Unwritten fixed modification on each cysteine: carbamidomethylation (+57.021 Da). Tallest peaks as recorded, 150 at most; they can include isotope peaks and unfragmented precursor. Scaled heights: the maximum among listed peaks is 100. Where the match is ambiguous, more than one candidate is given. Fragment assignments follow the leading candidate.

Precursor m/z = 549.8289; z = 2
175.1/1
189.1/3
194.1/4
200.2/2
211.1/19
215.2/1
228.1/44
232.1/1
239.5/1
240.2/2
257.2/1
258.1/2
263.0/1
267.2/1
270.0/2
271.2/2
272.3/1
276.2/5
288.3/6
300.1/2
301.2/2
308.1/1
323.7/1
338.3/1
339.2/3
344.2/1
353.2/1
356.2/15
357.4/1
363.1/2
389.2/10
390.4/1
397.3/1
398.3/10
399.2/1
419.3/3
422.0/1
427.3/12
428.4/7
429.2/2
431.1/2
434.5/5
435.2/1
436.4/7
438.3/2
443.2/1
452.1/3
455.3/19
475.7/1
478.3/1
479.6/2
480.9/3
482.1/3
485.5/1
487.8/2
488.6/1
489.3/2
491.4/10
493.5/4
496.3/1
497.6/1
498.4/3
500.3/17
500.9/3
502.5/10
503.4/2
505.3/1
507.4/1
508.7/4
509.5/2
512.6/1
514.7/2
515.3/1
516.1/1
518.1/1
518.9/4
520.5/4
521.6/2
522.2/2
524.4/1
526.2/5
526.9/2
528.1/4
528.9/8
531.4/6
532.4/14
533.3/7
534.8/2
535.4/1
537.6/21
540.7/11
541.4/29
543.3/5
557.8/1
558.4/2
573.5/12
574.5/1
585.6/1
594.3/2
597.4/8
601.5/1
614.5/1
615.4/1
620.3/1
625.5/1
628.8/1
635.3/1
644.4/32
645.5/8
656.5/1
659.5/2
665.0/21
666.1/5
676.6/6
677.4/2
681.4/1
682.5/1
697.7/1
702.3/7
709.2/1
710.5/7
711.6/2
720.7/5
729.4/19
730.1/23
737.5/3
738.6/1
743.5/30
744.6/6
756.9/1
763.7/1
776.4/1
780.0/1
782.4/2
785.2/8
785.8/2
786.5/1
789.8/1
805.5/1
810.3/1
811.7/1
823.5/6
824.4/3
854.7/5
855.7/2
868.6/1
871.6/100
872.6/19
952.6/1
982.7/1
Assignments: y2 at 276.2, y3 at 389.2, y4 at 502.5, y5 at 573.5, y6 at 644.4, y7 at 743.5, y8 at 871.6, y9^2 at 500.3, b2 at 228.1, b3 at 356.2, b4 at 455.3, b6 at 597.4, b7 at 710.5, b8 at 823.5, y9-18^2 at 491.4, b2-17 at 211.1, b3-17 at 339.2, b4-17 at 438.3, a4 at 427.3, a5 at 498.4, precursor-18^2 at 540.7, y3 M+1 at 390.4, y4 M+1 at 503.4, y5 M+1 at 574.5, y6 M+1 at 645.5, b7 M+1 at 711.6, y7 M+1 at 744.6, b8 M+1 at 824.4, y8 M+1 at 872.6
Proposed peptide: VQQVAALIEK
Confidence: 99%
Modifications: none; Molecular formula: C49H87N13O15; Intensity explained: 52%; Bonds covered: 8 of 9; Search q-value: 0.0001; Organism: Trypanosoma brucei; Precursor neutral mass: 1097.643 Da; Stretches of unproven order: E9-K10

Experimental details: The sample comes from Trypanosoma brucei brucei TREU927. Proteins were subjected to digestion with trypsin. Spectra were acquired on LTQ Orbitrap Elite. Low-resolution MS/MS; allow 0.5 m/z on fragment masses.